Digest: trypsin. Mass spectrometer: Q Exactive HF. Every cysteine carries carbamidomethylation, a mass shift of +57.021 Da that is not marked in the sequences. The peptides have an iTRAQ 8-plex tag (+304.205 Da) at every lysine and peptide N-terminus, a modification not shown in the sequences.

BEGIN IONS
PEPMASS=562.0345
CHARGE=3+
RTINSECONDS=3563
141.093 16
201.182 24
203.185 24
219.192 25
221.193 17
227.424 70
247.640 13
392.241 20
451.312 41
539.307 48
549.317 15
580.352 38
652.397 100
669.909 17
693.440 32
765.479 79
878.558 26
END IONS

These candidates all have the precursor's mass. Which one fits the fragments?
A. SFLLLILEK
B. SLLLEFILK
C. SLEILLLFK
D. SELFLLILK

It is A, SFLLLILEK.

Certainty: very high
Annotation: 392.241 b1, 451.312 y1, 539.307 b2, 580.352 y2, 652.397 b3, 693.440 y3, 765.479 b4, 878.558 b5